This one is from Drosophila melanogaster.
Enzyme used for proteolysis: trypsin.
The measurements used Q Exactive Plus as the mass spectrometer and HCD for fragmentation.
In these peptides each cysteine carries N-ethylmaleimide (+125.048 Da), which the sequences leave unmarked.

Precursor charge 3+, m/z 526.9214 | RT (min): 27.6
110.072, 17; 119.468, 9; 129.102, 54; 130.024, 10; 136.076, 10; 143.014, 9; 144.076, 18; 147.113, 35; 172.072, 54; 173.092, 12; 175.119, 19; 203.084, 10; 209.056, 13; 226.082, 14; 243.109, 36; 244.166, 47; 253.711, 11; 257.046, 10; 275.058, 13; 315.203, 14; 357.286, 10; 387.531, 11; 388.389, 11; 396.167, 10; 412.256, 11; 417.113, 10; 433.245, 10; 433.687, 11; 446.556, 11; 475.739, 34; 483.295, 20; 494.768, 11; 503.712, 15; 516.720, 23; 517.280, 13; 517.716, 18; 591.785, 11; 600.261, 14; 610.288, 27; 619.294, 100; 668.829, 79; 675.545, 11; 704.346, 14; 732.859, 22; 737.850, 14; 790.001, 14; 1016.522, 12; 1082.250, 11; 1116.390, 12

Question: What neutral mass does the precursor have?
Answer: 1577.742 Da. Working: subtract the proton mass 1.00728 from the m/z, then multiply by 3.

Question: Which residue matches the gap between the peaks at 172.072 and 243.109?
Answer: Difference 71.037, in line with alanine (A) (residue mass 71.037).

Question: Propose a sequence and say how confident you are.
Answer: NGAVGTEHNSEAPAPK (0.99)

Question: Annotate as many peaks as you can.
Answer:
m/z 147.11: y(1)
m/z 244.17: y(2)
m/z 315.20: y(3)
m/z 412.26: y(4)
m/z 483.30: y(5)
m/z 475.74: y(9)²⁺
m/z 619.29: y(12)²⁺
m/z 668.83: y(13)²⁺
m/z 704.35: y(14)²⁺
m/z 732.86: y(15)²⁺
m/z 172.07: b(2)
m/z 243.11: b(3)
m/z 129.10: y(1)-H2O
m/z 610.29: y(12)-H2O²⁺
m/z 226.08: b(3)-NH3
m/z 144.08: a(2)
m/z 110.07: imm. H

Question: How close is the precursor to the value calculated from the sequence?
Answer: Using the theoretical m/z of 526.9217, one obtains an error of -0.6 ppm.

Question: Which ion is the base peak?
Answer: That's y(12)²⁺ at m/z 619.294, in other words the last 12 residues (GTEHNSEAPAPK), charge 2+.